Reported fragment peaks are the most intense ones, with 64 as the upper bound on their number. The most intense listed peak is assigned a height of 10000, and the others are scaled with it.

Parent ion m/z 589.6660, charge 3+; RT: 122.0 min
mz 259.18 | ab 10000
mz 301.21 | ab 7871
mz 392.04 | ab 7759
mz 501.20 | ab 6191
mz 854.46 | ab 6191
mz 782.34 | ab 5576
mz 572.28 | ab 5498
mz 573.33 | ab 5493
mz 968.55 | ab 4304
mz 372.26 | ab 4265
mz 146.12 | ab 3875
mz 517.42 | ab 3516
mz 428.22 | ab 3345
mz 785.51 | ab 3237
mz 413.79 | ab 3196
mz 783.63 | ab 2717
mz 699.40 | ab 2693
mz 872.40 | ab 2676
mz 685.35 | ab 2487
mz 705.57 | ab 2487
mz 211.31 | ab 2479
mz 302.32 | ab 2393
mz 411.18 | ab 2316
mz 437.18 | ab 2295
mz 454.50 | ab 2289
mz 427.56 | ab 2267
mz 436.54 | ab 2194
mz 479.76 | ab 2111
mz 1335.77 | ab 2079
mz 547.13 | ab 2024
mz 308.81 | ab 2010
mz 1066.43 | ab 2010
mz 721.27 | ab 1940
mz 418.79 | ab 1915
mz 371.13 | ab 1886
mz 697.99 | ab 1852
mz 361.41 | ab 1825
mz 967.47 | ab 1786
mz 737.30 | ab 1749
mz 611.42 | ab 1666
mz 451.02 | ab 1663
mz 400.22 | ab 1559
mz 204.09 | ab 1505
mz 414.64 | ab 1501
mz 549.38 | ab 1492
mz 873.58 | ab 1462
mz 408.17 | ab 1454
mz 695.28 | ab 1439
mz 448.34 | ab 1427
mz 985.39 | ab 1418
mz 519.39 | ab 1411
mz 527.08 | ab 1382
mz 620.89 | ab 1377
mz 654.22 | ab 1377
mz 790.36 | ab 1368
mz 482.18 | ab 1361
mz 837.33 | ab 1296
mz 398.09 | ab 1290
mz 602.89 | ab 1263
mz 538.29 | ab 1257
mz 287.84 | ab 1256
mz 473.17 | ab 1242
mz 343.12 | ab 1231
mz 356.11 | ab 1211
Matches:
1) [+26.0157]-LFLFHTSLPIAEAPGK - 0.85
PTMs: an acetaldehyde adduct on the N-terminus | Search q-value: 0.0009 | Precursor neutral mass: 1765.976 Da | Order taken from the database: L1-L3, F4-T6, E12-A13, G15-K16
Labelled peaks: 204.09 y2+, 259.18 a2+, 301.21 y3+, 343.12 y7++ or b5++, 372.26 y4+ or a3+, 392.04 y8++, 400.22 b3+, 437.18 b7++, 448.34 y9++, 501.20 y5+, 572.28 y6+, 685.35 y7+, 782.34 y8+ or b14++, 785.51 b6+, 854.46 b7-H2O+, 872.40 b7+, 873.58 b7+ M+1, 967.47 b8-H2O+, 985.39 b8+

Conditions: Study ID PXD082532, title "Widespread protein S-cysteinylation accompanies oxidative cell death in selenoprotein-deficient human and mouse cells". Species in the dataset: Homo sapiens and Mus musculus. Conditions of this sample: extract: in-gel tryptic digest. Enzyme: trypsin. MS/MS on Orbitrap Fusion Lumos, fragmentation by HCD. Expect fragment mass errors of up to 0.5 m/z.